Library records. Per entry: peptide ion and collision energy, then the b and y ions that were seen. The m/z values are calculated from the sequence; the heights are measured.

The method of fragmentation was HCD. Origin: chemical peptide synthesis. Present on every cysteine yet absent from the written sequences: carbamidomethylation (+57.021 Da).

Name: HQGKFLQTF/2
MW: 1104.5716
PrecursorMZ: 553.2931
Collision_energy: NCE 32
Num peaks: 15
166.086 100 y1
266.125 79 b2
267.134 93 y2
323.146 5 b3
356.200 13 b6^2
395.193 10 y3
420.230 9 b7^2
420.734 6 y7^2
451.241 16 b4
470.754 22 b8^2
598.310 10 b5
711.394 42 b6
839.452 43 b7
840.461 56 y7
968.520 18 y8

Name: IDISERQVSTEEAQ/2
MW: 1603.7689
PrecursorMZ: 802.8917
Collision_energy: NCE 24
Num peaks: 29
147.076 13 y1
218.114 17 y2
229.118 11 b2
342.202 7 b3
347.156 8 y3
429.234 3 b4
471.256 3 b8^2
476.199 5 y4
514.772 2 b9^2
558.277 2 b5
565.296 2 b10^2
577.246 4 y5
629.817 28 b11^2
664.278 10 y6
688.836 2 y12^2
694.339 100 b12^2
714.378 7 b6
729.857 65 b13^2
763.347 2 y7
842.437 13 b7
941.505 90 b8
1028.537 27 b9
1047.506 4 y9
1129.585 26 b10
1176.549 3 y10
1258.627 36 b11
1263.581 6 y11
1387.670 34 b12
1458.707 23 b13

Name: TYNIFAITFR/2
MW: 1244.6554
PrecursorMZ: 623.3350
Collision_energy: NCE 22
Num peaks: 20
175.119 2 y1
265.118 42 b2
322.187 5 y2
377.716 1 y6^2
379.161 51 b3
423.235 21 y3
434.258 1 y7^2
491.279 6 y8^2
492.245 30 b4
536.319 19 y4
572.811 3 y9^2
607.356 40 y5
639.314 7 b5
710.351 5 b6
754.425 100 y6
823.435 3 b7
867.509 21 y7
924.483 1 b8
981.552 56 y8
1144.615 1 y9

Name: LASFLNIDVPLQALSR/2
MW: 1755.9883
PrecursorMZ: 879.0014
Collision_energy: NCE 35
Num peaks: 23
175.119 9 y1
185.128 21 b2
262.151 7 y2
272.160 21 b3
375.235 4 y3
419.229 12 b4
446.272 9 y4
532.313 4 b5
556.327 1 y10^2
574.331 6 y5
646.356 5 b6
687.415 3 y6
743.425 1 y13^2
759.440 3 b7
784.468 100 y7
874.467 1 b8
883.536 67 y8
998.563 90 y9
1111.647 31 y10
1225.690 59 y11
1338.774 21 y12
1485.842 2 y13
1572.874 2 y14

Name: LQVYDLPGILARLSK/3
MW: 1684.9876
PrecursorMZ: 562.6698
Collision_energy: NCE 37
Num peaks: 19
147.113 7 y1
234.145 2 y2
242.150 41 b2
341.218 5 b3
429.282 2 y8^2
477.808 50 y9^2
503.330 1 y4
534.350 9 y10^2
574.367 13 y5
591.864 2 y11^2
673.396 1 y12^2
687.451 28 y6
722.930 1 y13^2
800.535 5 y7
857.557 24 y8
954.609 100 y9
1067.693 7 y10
1182.720 9 y11
1345.784 1 y12

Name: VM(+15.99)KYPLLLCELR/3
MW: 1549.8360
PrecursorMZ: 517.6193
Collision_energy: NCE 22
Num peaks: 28
175.119 4 y1
247.111 5 b2
288.203 10 y2
289.142 12 y4^2
318.165 8 b5^2
345.684 35 y5^2
374.707 32 b6^2
402.226 13 y6^2
417.246 64 y3
431.249 63 b7^2
487.791 34 b8^2
507.294 8 y8^2
538.269 5 b4
567.806 4 b9^2
577.276 100 y4
588.826 4 y9^2
632.327 4 b10^2
635.322 1 b5
652.873 19 y10^2
688.869 1 b11^2
690.360 77 y5
726.391 20 y11^2
748.406 19 b6
803.444 34 y6
861.490 26 b7
916.528 1 y7
974.574 5 b8
1013.581 2 y8